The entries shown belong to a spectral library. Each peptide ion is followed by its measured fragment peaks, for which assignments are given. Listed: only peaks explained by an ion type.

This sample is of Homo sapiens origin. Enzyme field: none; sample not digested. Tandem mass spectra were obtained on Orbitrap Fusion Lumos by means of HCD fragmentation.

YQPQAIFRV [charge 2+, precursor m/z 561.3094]
(830.489, 100) y7
(136.076, 37) immonium Y
(415.747, 35) y7^2
(292.129, 14) b2
(605.376, 14) y5
(733.438, 8) y6
(275.102, 7) b2-17
(120.081, 6) immonium F
(226.118, 6) QP internal
(534.341, 4) y4
(941.524, 3) y8-17
(407.234, 2) y7-17^2
(198.124, 2) QP-28 internal
(421.256, 2) y3
(297.156, 2) PQA internal
Confidence in the match: confident, 99%

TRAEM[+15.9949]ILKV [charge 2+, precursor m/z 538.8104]
(831.440, 100) b7
(718.355, 54) b6
(506.811, 50) precursor-64^2
(767.441, 39) b7-64
(246.181, 32) y2
(605.272, 22) b5
(803.445, 21) a7
(690.361, 16) a6
(303.139, 14) b5^2
(654.357, 10) b6-64
(529.805, 9) precursor-18^2
(359.681, 6) b6^2
(359.265, 5) y3
(229.155, 4) y2-17
(959.535, 4) b8
(458.235, 4) b4
(895.537, 2) b8-64
(541.272, 2) b5-64
(480.270, 2) b8^2
(228.171, 2) y2-18
(241.130, 2) b2-17
Confidence in the match: confident, 99%

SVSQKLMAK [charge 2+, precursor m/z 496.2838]
(805.461, 100) y7
(159.113, 86) a2
(129.102, 55) y1-18
(403.234, 44) y7^2
(187.108, 28) b2
(147.113, 16) y1
(590.371, 14) y5
(216.098, 13) SQ internal
(218.149, 12) y2
(344.193, 10) SQK internal
(718.429, 10) y6
(130.086, 9) y1-17
(457.278, 8) SQKL internal
(452.770, 7) y8^2
(462.275, 6) y4
(774.421, 6) b7
(845.457, 5) b8
Confidence in the match: confident, 99%

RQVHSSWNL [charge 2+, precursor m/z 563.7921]
(498.244, 100) b8^2
(521.294, 82) b4
(695.359, 60) b6
(159.092, 47) immonium W
(489.239, 47) b8-18^2
(881.437, 46) b7
(339.177, 45) b6-18^2
(489.734, 44) b8-17^2
(348.183, 39) b6^2
(246.145, 38) y2
(853.443, 35) a7
(441.223, 33) b7^2
(608.326, 31) b5
(384.236, 27) b3
(677.348, 26) b6-18
(229.119, 25) y2-17
(555.282, 25) precursor-17^2
(304.667, 17) b5^2
(261.151, 16) b4^2
(356.241, 13) a3
(301.129, 12) WN internal
(667.364, 12) a6
(274.119, 11) SW internal
(743.348, 11) y6
(554.787, 10) precursor-18^2
(995.481, 10) b8
(228.134, 10) y2-18
(580.333, 10) a5
(285.168, 9) b2
(415.199, 8) y3-17
(110.071, 8) immonium H
(493.301, 7) a4
Confidence in the match: confident, 99%

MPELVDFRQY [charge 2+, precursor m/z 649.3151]
(613.309, 100) y4
(940.488, 87) y7
(1069.531, 78) y8
(827.404, 73) y6
(728.336, 72) y5
(583.796, 68) y9^2
(1166.584, 49) y9
(227.102, 47) PE internal
(358.143, 42) b3
(340.186, 39) PEL internal
(199.108, 21) PE-28 internal
(201.105, 17) a2
(471.225, 16) b4
(229.101, 13) b2
(120.081, 12) immonium F
(136.075, 11) immonium Y
(466.237, 10) y3
(443.232, 9) a4
(215.139, 9) EL-28 internal
(1051.525, 8) y8-18
(439.254, 8) PELV internal
(570.295, 8) b5
(182.081, 8) y1
(574.791, 6) y9-18^2
(292.128, 6) y2-18
(685.323, 5) b6
(554.283, 5) PELVD internal
(243.133, 5) EL internal
(310.140, 4) y2
(542.302, 3) a5
Confidence in the match: confident, 99%